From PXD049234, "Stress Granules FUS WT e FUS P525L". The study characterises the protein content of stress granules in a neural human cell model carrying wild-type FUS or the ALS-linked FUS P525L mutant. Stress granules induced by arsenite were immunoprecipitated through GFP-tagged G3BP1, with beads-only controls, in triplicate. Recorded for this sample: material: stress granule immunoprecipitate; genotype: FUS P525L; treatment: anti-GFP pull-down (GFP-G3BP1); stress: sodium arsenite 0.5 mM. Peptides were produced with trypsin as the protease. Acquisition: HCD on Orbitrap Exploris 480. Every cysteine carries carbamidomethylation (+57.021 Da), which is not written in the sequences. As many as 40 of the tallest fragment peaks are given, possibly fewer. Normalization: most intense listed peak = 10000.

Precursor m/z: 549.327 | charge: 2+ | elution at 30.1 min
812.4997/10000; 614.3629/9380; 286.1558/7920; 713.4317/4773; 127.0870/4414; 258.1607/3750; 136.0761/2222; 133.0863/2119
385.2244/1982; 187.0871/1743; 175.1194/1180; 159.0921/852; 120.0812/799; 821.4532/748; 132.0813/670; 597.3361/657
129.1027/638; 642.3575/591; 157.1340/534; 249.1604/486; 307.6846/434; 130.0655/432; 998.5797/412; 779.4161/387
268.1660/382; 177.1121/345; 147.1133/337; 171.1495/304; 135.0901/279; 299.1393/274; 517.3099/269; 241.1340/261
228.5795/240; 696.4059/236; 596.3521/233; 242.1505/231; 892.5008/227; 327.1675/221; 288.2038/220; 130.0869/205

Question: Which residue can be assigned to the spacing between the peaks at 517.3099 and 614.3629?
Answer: The match is proline (P): gap 97.0530, residue mass 97.0528.

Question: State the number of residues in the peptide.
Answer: 9 residues.

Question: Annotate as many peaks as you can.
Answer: [(159.0921, "immonium W"), (175.1194, "y1"), (242.1505, "internal-QL"), (258.1607, "a2"), (286.1558, "b2"), (288.2038, "y2"), (307.6846, "y5^2"), (327.1675, "internal-PTQ"), (385.2244, "b3"), (517.3099, "y4"), (596.3521, "y5-18"), (597.3361, "y5-17"), (614.3629, "y5"), (696.4059, "y6-17"), (713.4317, "y6"), (812.4997, "y7"), (998.5797, "y8")]

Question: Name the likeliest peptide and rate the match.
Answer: VWVVPTQLR
How sure: 99%

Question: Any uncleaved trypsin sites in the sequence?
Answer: No site was missed.

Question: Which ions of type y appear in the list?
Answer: y1, y2, y4, y5, y6, y7 and y8.

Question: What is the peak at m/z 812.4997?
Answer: That's y7 at m/z 812.4997, in other words the last 7 residues (VVPTQLR), charge 1+.